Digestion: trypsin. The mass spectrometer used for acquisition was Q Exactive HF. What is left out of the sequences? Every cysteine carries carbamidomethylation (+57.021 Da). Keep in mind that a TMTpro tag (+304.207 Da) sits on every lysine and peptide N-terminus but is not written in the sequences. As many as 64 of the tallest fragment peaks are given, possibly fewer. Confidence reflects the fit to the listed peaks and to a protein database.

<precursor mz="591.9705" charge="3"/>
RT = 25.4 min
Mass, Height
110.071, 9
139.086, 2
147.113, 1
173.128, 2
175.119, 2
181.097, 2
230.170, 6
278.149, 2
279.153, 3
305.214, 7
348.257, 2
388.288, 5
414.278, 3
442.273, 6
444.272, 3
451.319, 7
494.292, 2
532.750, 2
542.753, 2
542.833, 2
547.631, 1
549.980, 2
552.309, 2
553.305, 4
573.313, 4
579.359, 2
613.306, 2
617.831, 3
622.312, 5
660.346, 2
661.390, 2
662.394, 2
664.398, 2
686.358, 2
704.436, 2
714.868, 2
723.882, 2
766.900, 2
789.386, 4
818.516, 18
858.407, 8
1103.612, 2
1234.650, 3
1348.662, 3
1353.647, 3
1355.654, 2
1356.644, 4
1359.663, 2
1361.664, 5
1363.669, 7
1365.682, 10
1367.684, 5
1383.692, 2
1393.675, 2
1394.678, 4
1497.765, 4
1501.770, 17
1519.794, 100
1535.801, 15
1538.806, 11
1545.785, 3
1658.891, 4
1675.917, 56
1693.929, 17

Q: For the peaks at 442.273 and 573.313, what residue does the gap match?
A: Gap of 131.040 observed, consistent with residue mass 131.040 for methionine (M).

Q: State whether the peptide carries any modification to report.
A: Yes, report phosphorylation on S5.

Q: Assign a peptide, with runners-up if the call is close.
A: HMSES[Phospho]PNRK [99%]

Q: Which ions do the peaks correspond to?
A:
- 451.319: y1
- 818.516: y4
- 442.273: b1
- 573.313: b2
- 660.346: b3
- 789.386: b4
- 704.436: y3-NH3
- 444.272: y5-H3PO4^2
- 1103.612: y7-H3PO4
- 552.309: y7-H3PO4^2
- 1234.650: y8-H3PO4
- 617.831: y8-H3PO4^2
- 858.407: b5-H3PO4
- 613.306: b8-H3PO4^2
- 414.278: a1
- 110.071: Imm-H
- 305.214: whole tag

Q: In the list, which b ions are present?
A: b1, b2, b3 and b4.

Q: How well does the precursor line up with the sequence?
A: By calculation the m/z is 591.9703, which means an error of +0.4 ppm.

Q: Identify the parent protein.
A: Peptidyl-prolyl cis-trans isomerase G (Ppig, O55035), residues 409 to 417.